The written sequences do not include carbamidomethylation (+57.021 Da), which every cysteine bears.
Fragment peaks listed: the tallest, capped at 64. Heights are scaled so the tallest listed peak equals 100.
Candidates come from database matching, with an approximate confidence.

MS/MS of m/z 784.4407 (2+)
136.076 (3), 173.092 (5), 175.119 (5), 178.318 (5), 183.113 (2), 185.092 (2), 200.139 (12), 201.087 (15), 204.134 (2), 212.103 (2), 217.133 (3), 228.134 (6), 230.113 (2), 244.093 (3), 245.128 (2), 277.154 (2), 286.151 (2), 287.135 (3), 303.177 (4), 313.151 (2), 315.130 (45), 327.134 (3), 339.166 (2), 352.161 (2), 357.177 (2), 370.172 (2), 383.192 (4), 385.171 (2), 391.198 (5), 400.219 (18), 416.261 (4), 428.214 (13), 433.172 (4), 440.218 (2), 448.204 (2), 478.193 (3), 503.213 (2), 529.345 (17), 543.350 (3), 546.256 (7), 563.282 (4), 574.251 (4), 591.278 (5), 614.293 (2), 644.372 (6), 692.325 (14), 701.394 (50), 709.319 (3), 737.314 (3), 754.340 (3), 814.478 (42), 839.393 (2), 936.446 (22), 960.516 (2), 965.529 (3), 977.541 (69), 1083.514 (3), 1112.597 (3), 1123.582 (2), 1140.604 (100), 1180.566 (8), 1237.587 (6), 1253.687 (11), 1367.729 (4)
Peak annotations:
- y(5), 543.350
- y(9), 965.529
- y(10) +F, 1112.597
- b(2) +QT, 230.113
- b(2)-H2O, 212.103
- imm. Y, 136.076
Match: QTLLFSATYPVSIK
Confidence in the match: 65%
Other contenders: none
Precursor neutral mass: 1566.867 Da
Likely co-fragmented peptide: AENIYYIGDLIQR (2+), giving y(1) 175.119, b(2) 201.087, y(2) 303.177, b(3) 315.130, y(3) 416.261, b(4) 428.214, y(4) 529.345, b(5) 591.278, y(5) 644.372, y(6) 701.394, b(6) 754.340, y(7) 814.478, y(8) 977.541, y(9) 1140.604, y(10) 1253.687, y(11) 1367.729

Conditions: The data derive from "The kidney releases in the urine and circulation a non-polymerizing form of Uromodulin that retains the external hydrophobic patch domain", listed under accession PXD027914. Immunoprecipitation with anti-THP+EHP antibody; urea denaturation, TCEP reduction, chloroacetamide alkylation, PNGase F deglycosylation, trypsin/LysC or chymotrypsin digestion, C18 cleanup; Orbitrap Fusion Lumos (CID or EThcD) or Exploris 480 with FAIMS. The protein sample was treated with trypsin for digestion. Fragment ions were generated by HCD.